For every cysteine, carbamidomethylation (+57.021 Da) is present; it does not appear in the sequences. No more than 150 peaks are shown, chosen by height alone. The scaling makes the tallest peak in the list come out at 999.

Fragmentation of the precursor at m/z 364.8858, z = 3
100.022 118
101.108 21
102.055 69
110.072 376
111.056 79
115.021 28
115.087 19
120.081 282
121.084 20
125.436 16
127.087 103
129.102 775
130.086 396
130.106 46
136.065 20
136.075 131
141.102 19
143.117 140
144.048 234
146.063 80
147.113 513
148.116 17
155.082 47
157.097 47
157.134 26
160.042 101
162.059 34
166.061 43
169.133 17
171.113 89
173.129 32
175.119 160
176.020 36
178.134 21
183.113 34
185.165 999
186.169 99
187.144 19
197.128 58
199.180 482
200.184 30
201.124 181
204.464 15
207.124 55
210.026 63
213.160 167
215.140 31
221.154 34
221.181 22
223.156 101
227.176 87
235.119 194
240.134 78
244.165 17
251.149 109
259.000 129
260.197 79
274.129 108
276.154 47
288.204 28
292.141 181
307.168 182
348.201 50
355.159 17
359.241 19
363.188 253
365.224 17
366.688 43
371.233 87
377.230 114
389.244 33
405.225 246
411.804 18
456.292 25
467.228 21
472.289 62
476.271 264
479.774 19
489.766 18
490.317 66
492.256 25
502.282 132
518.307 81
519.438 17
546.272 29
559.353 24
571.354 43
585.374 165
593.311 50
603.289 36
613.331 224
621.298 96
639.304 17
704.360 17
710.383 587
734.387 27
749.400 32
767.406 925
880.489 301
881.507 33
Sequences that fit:
1. VLLGPHISEK: very high, 99%
Modifications: none | Monoisotopic mass: 1091.6339 Da | Precursor error: +1.5 ppm | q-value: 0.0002 | Precursor neutral mass: 1091.636 Da | Order not fixed by the main ion series: V1-L2
Interpreted peaks: 101.108 is imm(K) | 102.055 is imm(E) | 110.072 is imm(H) | 127.087 is internal GP-CO | 129.102 is y1-H2O | 130.086 is y1-NH3 | 130.106 is y1-H2O isotope | 143.117 is internal LG-CO | 147.113 is y1 | 148.116 is y1 isotope | 155.082 is internal GP | 171.113 is internal LG | 173.129 is internal IS-CO | 183.113 is internal IS-H2O | 185.165 is a2 | 186.169 is a2 isotope | 199.180 is internal LL-CO | 200.184 is internal LL-CO isotope | 201.124 is internal IS | 207.124 is internal PH-CO | 213.160 is b2 | 223.156 is internal HI-CO | 227.176 is internal LL | 235.119 is internal PH | 251.149 is internal HI | 276.154 is y2 | 292.141 is internal GPH | 307.168 is y5++ | 348.201 is internal PHI | 363.188 is y3 | 405.225 is internal LGPH | 467.228 is internal HISE | 476.271 is y4 | 613.331 is y5 | 710.383 is y6 | 749.400 is y7-H2O | 767.406 is y7 | 880.489 is y8

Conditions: enzyme=trypsin. Instrument for these spectra: Orbitrap Fusion. The peak lists were processed by MaxQuant, which moves fragments of known charge to their 1+ m/z.